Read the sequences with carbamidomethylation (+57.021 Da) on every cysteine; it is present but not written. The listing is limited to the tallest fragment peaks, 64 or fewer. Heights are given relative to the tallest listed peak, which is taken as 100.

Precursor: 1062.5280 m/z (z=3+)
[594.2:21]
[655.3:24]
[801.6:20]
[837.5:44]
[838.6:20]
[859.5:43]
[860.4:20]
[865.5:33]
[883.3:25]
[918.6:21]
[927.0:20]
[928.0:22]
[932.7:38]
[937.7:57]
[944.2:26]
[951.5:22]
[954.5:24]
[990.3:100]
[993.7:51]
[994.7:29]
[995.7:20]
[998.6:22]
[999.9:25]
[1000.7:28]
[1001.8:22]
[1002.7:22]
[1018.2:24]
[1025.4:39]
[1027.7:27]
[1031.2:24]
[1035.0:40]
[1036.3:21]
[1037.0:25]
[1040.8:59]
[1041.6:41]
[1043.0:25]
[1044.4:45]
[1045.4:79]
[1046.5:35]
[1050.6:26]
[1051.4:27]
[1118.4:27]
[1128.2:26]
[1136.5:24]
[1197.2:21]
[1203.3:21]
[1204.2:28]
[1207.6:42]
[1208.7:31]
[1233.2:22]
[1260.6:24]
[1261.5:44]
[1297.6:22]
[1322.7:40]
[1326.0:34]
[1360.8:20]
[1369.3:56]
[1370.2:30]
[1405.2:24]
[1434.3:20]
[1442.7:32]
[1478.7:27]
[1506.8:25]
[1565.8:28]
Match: RQGGQAGPLQKEELQSGVDAANSAAQQYQR, probability 90%
Modifications: none | Cleavages seen: 13 of 29 | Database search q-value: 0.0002 | Measured neutral mass: 3184.562 Da
Identified fragments:
mz,ion
594.2,y(4)
655.3,b(7)
865.5,b(9)
883.3,b(17) 2+
932.7,b(18) 2+
951.5,y(8)
990.3,b(19) 2+
993.7,b(10)
994.7,b(10) iso1
1025.4,b(20) 2+
1118.4,b(22) 2+ or y(10)-H2O
1136.5,y(10)
1197.2,b(24) 2+
1207.6,y(11)
1208.7,y(11) iso1
1322.7,y(12)
1360.8,b(27) 2+
1478.7,y(14)
1565.8,y(15)

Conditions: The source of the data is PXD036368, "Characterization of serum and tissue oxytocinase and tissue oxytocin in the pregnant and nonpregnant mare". Sample species: Equus caballus. Tissue homogenized in RIPA buffer, SDS-PAGE, gel bands excised, in-gel trypsin digestion; nanoLC on PepMap C18 with a 60 min gradient, Orbitrap Fusion positive mode, DDA with CID ion-trap MS/MS. The protease here was trypsin. Note that the instrument was Orbitrap Fusion. Low-resolution MS/MS; allow 0.5 m/z on fragment masses.